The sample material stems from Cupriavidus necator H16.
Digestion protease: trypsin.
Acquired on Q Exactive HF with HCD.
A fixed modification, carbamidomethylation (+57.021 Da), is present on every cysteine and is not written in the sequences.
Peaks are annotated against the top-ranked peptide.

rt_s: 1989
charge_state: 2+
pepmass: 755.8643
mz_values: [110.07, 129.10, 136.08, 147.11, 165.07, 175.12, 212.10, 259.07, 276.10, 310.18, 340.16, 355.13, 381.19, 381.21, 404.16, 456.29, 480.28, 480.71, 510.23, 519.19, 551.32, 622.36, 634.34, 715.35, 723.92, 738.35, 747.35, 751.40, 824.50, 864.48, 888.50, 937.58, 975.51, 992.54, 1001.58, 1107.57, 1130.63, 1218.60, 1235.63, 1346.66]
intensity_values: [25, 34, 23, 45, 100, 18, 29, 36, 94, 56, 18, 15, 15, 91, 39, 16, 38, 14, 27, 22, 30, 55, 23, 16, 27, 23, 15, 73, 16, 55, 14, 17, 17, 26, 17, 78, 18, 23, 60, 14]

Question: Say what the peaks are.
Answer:
  129.10 y1-H2O
  136.08 Imm-Y
  147.11 y1
  212.10 b2-CH4SO
  259.07 b2-NH3
  276.10 b2
  310.18 y2
  340.16 b3-CH4SO
  381.21 y3
  404.16 b3
  480.28 y4
  519.19 b4
  551.32 y5
  622.36 y6
  747.35 p-NH3++
  751.40 y7
  864.48 y8
  975.51 y9-NH3
  992.54 y9
  1107.57 y10
  1218.60 y11-NH3
  1235.63 y11
  1346.66 y12-NH3

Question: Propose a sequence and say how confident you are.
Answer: M[+15.9949]QQDQLEAAVAYK
How sure: 0.99

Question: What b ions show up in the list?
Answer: b2, b3 and b4.

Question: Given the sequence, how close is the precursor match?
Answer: The calculated value is m/z 755.8639, and the resulting error is +0.5 ppm.

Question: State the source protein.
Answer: Rubredoxin (H16_B2070, Q0JZH2), residues 1 to 13.

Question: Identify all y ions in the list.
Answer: y1, y2, y3, y4, y5, y6, y7, y8, y9, y10 and y11.